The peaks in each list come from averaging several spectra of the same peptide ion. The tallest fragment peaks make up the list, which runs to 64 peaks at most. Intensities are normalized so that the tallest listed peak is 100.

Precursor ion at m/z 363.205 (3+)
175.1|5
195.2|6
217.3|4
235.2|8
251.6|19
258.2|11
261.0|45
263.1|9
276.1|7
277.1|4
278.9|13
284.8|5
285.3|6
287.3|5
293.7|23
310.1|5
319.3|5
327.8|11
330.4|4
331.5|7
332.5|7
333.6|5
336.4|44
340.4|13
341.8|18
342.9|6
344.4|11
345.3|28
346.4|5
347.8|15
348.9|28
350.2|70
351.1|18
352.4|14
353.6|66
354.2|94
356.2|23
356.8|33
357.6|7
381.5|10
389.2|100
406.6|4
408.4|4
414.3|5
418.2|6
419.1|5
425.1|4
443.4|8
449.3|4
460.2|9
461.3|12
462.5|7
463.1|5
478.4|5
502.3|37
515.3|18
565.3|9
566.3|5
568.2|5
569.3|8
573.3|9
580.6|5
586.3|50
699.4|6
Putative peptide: KEEQAIIEK
ID confidence: high
Molecular formula: C47H82N12O17
Calculated monoisotopic mass: 1086.5921 Da
Backbone bonds with an ion: 4 of 8
Protein match: Obg-like ATPase 1 (SPAC27E2.03c, O13998)
Organism: Schizosaccharomyces pombe
Matched peaks: 276.1 y2; 389.2 y3; 502.3 y4; 251.6 y4(2+); 573.3 y5; 287.3 y5(2+); 515.3 b4; 586.3 b5; 293.7 b5(2+); 699.4 b6; 350.2 b6(2+); 569.3 b5-NH3; 258.2 b2 or b4(2+)

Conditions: The sample analysed here came from Schizosaccharomyces pombe. Ion dissociation was performed by CID. Fragment tolerance: 0.5 m/z.